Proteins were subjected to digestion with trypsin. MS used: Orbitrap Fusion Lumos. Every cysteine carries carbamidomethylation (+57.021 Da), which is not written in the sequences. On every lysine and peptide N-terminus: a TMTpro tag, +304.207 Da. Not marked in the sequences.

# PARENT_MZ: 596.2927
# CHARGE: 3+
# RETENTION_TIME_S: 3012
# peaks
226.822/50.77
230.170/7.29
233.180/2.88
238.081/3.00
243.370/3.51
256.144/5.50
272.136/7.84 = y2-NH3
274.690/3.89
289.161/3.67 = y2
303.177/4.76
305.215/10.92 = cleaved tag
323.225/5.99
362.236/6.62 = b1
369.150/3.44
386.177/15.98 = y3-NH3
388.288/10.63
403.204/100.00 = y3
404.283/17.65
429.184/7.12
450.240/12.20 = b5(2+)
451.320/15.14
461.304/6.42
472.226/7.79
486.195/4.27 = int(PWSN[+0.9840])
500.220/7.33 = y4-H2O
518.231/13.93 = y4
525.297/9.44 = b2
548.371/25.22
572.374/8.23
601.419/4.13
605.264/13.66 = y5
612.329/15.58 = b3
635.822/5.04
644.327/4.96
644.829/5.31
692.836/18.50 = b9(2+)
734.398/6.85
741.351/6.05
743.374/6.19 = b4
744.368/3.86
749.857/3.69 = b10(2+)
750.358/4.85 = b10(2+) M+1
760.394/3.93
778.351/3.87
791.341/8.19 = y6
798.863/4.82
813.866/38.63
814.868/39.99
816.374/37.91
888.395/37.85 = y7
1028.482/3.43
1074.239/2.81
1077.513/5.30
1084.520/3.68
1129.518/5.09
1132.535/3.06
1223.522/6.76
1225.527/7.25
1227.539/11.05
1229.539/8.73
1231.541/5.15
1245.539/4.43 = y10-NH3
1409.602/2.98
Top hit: GYSMRPWSN[+0.9840]NNR (high)
Modified residues: deamidation on N9
Calculated mass: 1785.8541 Da
Share of listed intensity explained: 42%
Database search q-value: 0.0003
Source protein: Uncharacterized protein (Bd2726, Q6MJP4)
Protein positions: 651-662
Taxon: Bdellovibrio bacteriovorus
Observed mass: 1785.856 Da
Residues the ladder does not order: N11-R12